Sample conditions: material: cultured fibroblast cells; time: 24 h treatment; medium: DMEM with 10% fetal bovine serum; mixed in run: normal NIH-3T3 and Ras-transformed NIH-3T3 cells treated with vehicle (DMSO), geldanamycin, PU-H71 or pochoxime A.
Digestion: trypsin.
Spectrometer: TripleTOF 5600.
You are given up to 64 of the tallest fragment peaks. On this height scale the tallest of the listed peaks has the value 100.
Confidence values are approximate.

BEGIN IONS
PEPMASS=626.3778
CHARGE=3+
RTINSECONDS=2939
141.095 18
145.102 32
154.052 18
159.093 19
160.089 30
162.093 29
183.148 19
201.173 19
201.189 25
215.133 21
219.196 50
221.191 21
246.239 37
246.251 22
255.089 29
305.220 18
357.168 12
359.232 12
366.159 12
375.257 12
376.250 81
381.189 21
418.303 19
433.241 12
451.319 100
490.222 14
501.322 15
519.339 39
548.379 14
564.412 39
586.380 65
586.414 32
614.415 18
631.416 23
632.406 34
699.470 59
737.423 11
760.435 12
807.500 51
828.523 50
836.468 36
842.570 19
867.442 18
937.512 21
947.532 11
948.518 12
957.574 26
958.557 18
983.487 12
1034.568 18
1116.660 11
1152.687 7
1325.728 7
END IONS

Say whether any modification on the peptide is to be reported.
Yes. Mods: an iTRAQ 8-plex tag on the N-terminus and an iTRAQ 8-plex tag on K12.

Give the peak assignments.
451.319 [y1], 564.412 [y2], 807.500 [y5], 376.250 [b1], 586.380 [b3], 699.470 [b4], 828.523 [b5], 957.574 [b6]

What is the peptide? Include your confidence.
(itraq8)-APLIEELGDALK(itraq8) (firm)

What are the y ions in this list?
y1, y2 and y5.

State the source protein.
Protein SHQ1 homolog (Shq1, Q7TMX5), residues 528 to 539.

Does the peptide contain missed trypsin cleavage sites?
Zero missed sites.

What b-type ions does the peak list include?
b1, b3, b4, b5 and b6.